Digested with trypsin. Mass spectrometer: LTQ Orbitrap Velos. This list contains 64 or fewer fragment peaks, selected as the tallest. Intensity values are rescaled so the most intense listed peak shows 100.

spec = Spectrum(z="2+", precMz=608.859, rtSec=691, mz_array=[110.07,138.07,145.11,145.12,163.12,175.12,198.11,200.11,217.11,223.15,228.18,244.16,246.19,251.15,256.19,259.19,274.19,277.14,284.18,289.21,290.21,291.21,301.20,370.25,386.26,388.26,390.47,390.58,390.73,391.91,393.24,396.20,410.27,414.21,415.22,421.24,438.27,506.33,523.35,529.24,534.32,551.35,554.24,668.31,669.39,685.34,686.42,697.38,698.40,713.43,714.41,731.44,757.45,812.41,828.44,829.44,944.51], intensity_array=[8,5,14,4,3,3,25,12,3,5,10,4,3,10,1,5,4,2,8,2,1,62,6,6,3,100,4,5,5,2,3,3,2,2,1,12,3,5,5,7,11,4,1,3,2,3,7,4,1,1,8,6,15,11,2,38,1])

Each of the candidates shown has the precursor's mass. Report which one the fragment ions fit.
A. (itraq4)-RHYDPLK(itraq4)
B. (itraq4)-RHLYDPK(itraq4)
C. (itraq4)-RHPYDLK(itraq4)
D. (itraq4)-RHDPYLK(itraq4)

B - (itraq4)-RHLYDPK(itraq4).

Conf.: highly likely
Peak labels: y1 (291.21); y2 (388.26); b2 (438.27); b3 (551.35); b4 (714.41); b5 (829.44); b5(2+) (415.22); y1-17 (274.19); y2-18 (370.25); b2-17 (421.24); b3-17 (534.32); b4-17 (697.38); b5-17 (812.41); a2 (410.27); a3 (523.35); a4 (686.42); internal-HL-28 (223.15); internal-HL (251.15); internal-HLY (414.21); internal-HLYD (529.24); H immonium (110.07)